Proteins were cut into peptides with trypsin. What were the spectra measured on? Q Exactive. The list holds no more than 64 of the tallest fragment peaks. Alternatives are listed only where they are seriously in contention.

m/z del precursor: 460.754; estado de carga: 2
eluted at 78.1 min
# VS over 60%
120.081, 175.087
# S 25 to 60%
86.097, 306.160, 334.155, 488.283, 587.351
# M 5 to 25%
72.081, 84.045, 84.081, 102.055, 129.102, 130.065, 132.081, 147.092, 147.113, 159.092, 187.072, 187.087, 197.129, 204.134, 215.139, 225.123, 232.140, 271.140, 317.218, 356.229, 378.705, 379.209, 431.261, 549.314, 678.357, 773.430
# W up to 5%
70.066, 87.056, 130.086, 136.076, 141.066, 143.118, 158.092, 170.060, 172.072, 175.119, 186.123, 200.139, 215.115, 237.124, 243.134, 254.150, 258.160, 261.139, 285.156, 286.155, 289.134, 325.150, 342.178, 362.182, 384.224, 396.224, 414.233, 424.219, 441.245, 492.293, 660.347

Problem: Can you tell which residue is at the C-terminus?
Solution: Lysine, written K.

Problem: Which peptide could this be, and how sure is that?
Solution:
* FWVGNLGK (99%)

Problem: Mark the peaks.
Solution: 72.08 [imm V] | 84.08 [imm K-NH3] | 86.10 [imm L/I] | 87.06 [imm N] | 120.08 [imm F] | 129.10 [y1-H2O] | 130.09 [y1-NH3] | 147.11 [y1] | 159.09 [imm W] | 172.07 [int(GN)] | 186.12 [y2-H2O] | 204.13 [y2] | 258.16 [int(WV-CO)] | 271.14 [int(VGN)] | 285.16 [int(GNL)] | 286.16 [int(WV)] | 306.16 [a2] | 317.22 [y3] | 334.16 [b2] | 342.18 [int(GNLG)] | 378.71 [y7-NH3^2] | 384.22 [int(VGNL)] | 414.23 [y4-NH3] | 431.26 [y4] | 488.28 [y5] | 587.35 [y6] | 773.43 [y7]

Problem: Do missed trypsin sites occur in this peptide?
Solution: None present.

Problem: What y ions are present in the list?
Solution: y1, y2, y3, y4, y5, y6 and y7.